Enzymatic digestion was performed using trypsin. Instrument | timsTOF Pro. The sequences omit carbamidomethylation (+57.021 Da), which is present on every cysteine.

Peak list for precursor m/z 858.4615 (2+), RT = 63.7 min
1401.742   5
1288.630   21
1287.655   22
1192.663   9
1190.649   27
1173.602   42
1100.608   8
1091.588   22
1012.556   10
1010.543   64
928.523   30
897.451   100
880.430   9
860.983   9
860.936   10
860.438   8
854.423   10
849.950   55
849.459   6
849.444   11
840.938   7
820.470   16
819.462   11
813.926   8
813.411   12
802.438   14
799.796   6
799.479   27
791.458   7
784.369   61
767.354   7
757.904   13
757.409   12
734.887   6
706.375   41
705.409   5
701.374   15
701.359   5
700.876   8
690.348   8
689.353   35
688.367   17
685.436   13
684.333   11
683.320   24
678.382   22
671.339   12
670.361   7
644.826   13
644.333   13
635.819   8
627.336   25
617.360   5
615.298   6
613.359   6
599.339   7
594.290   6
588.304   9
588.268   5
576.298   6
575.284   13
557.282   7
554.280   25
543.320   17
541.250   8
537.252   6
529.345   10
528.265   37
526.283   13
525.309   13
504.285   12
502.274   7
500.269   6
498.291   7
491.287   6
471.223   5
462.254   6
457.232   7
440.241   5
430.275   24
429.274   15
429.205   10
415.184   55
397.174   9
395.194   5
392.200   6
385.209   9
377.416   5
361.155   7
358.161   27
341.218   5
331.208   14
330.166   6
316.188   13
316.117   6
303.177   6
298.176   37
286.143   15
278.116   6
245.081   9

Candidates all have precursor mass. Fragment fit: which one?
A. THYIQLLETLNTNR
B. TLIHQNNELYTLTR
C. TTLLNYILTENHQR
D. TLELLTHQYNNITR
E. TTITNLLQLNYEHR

Result: C, TTLLNYILTENHQR. Matched b and y ions stand at 0 for A, 0 for B, 17 for C, 0 for D and 3 for E.

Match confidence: almost certain
Peaks accounted for:
  278.116 NY internal
  298.176 b(3)-18
  303.177 y(2)
  316.188 b(3)
  341.218 LLN internal
  429.274 b(4)
  440.241 y(3)
  491.287 YILT internal
  504.285 LLNY internal
  525.309 b(5)-18
  526.283 b(5)-17
  537.252 y(4)-17
  543.320 b(5)
  554.280 y(4)
  635.819 y(10)-17^2
  644.333 y(10)^2
  678.382 a(6)
  683.320 y(5)
  688.367 b(6)-18
  689.353 b(6)-17
  700.876 y(11)^2
  706.375 b(6)
  757.409 y(12)^2
  757.904 y(12)^2 isotope
  767.354 y(6)-17
  784.369 y(6)
  802.438 b(7)-17
  819.462 b(7)
  849.459 precursor-18^2
  849.950 precursor-17^2
  880.430 y(7)-17
  897.451 y(7)
  1010.543 y(8)
  1173.602 y(9)
  1287.655 y(10)